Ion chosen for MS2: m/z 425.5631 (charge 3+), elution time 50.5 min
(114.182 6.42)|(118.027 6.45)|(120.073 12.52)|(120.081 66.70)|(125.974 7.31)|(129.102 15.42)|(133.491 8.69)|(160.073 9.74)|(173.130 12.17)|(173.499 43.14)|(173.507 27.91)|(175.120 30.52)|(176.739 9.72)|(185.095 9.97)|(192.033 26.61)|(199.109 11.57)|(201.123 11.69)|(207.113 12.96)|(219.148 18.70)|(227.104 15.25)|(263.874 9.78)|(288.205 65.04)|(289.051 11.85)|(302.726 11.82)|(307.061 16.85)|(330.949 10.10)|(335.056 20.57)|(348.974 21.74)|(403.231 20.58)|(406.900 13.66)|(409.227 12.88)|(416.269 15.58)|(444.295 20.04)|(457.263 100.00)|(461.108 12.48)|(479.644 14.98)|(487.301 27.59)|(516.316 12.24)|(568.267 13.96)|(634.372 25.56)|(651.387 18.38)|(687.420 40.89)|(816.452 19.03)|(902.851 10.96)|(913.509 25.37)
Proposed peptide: VFDPEGK[Carboxymethyl]GVLR
Conf.: 0.75
Assigned peaks: 175.120 is y1 | 288.205 is y2 | 444.295 is y4 | 687.420 is y6 | 816.452 is y7 | 913.509 is y8 | 457.263 is y8++ | 219.148 is a2 | 199.109 is PE-CO internal | 227.104 is PE internal | 120.081 is imm(F)

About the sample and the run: Taxonomy: Sus scrofa. Experimental condition: material: vocal fold; treatment: native (not decellularized). The enzyme used for digestion was trypsin. The experiment used Orbitrap Fusion as its mass spectrometer.